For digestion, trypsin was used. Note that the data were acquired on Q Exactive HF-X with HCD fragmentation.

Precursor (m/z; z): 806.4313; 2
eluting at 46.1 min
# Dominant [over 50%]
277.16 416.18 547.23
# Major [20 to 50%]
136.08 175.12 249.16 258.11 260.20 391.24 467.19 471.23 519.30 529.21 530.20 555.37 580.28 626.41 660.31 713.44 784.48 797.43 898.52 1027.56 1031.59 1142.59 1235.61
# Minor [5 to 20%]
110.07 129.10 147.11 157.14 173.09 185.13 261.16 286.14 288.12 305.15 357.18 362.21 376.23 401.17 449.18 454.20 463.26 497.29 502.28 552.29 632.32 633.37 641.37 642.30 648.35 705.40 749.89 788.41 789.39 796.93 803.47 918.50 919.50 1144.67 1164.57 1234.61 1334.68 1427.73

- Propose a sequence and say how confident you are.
  IAN(deam)GLDENASAGPLIR
Reliability: firm, 98%
Close rivals: none close

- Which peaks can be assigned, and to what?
  713.44 y7
555.37 y5
1142.59 y11
898.52 y9
784.48 y8
175.12 y1
797.43 precursor-18^2+
626.41 y6
1027.56 y10
648.35 y13-17^2+
749.89 y15^2+
157.14 a2
185.13 b2
1427.73 y14
286.14 internal-N(deam)GL
357.18 b4

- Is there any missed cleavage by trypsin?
  None present.

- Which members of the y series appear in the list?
  y1, y5, y6, y7, y8, y9, y10, y11, y14 and y15.

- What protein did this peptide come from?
  Glutarate-semialdehyde dehydrogenase DavD (Ortholog succinate-semialdehyde dehydrogenase, gene gabD) (davD, A0A2X0R7P5, Brochothrix thermosphacta), residues 321 to 336 (not unique: other genes encoding it, 1).